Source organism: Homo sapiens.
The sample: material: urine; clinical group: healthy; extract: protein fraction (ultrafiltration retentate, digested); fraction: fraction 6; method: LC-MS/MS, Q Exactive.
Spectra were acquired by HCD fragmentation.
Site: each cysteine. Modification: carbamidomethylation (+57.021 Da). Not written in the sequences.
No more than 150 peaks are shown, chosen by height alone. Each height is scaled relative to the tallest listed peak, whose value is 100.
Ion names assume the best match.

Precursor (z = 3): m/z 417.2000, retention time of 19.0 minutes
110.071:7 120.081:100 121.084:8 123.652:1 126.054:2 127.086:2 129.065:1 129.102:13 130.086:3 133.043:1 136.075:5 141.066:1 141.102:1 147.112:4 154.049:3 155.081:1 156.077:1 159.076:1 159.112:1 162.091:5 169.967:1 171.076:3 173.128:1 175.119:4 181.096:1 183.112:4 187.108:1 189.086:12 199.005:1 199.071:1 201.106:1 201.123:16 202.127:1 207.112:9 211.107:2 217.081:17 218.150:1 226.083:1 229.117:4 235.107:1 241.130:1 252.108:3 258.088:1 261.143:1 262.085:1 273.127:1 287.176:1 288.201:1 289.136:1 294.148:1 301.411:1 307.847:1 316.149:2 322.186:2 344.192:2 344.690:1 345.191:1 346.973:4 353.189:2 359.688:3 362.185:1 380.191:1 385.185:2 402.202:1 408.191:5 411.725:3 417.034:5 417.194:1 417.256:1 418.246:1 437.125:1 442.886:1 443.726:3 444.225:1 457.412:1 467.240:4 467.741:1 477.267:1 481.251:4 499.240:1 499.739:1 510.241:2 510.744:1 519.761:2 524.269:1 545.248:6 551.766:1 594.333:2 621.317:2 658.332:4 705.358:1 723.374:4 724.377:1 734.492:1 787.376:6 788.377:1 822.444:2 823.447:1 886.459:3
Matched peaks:
* 120.081 = Imm-F
* 217.081 = int(SE)
* 201.123 = int(EV-28)
* 129.102 = y1-18
* 189.086 = int(SE-28)
* 207.112 = a2
* 121.084 = Imm-F M+1
* 110.071 = Imm-H
* 787.376 = y6
* 545.248 = y4
* 408.191 = y3
* 147.112 = y1
* 723.374 = y6-64
* 481.251 = y4-64
* 229.117 = int(EV)
* 658.332 = y5
* 443.726 = y7^2
* 130.086 = y1-17
* 252.108 = int(HN)
* 411.725 = y7-64^2
* 519.761 = y9-64^2
* 822.444 = y7-64
* 385.185 = y6-18^2
* 594.333 = y5-64
* 211.107 = int(EV-18)
* 344.192 = y3-64
* 316.149 = int(SEV)
* 499.240 = y8-18^2
* 551.766 = y9^2
* 235.107 = b2
* 273.127 = y4^2
* 444.225 = y7^2 M+1
* 724.377 = y6-64 M+1
* 241.130 = y4-64^2
* 788.377 = y6 M+1
* 199.071 = int(SE-18)
* 380.191 = int(ELH)
* 499.739 = y8-18^2 M+1
* 262.085 = int(NM(ox))
* 823.447 = y7-64 M+1
* 294.148 = y2
* 202.127 = int(EV-28) M+1
Candidate: FSEVELHNM(ox)K (99%)
Precursor error: -2.2 ppm; Matched intensity: 74%; From protein: Dystroglycan 1 (DAG1, Q14118); Residues: 217-226; Stretches of unproven order: none